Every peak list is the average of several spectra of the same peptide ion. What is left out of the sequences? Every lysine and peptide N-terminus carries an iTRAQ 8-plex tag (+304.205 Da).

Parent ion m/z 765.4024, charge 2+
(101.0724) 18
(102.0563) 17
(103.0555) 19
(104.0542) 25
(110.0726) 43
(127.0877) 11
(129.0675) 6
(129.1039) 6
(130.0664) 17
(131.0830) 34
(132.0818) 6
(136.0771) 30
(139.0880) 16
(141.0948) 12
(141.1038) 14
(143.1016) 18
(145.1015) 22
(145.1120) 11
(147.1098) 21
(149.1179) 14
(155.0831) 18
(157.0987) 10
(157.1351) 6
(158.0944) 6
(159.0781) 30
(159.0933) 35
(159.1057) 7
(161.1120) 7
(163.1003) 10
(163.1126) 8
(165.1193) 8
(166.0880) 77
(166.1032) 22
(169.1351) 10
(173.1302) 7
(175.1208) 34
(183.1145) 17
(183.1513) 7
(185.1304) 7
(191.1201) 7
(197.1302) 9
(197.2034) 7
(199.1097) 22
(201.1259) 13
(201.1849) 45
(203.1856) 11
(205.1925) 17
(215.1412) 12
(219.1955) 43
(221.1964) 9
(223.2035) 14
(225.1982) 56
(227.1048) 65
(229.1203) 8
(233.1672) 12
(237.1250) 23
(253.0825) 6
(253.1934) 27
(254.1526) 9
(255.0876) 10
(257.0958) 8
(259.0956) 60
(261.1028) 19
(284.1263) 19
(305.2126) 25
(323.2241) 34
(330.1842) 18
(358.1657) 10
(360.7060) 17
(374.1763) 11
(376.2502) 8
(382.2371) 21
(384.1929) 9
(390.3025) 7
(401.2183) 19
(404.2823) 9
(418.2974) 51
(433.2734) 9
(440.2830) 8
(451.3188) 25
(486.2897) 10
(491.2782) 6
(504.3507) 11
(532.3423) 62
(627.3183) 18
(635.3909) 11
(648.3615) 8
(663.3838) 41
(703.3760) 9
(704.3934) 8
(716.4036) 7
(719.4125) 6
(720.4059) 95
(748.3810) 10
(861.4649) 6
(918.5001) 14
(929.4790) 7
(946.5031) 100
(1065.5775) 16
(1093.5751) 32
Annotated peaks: y1 +F = 166.0880, y2 +A = 237.1250, b1 +L = 418.2974, b2 +N = 532.3423, b3 +M = 663.3838, b4 +G = 720.4059, b6 +PE = 946.5031, b7 +F = 1093.5751, b4-17 = 703.3760, b6-17 = 929.4790, a1 = 390.3025, a2 = 504.3507, a3 = 635.3909, a6 = 918.5001, a7 = 1065.5775, internal-GPE = 284.1263, internal-PEF = 374.1763, immonium E = 102.0563, immonium M = 104.0542, intact tag = 305.2126
ID: LNMGPEFLSAF
Estimated probability: 99%
Mods: only the fixed ones
Elemental formula: C64[13C]7H108N15[15N]O19S
Calculated mass: 1528.7903 Da
Share of listed intensity explained: 33%
Bond coverage: 8 of 10
Species: Escherichia coli

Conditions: The sample under study is from Escherichia coli. Which fragmentation method? HCD.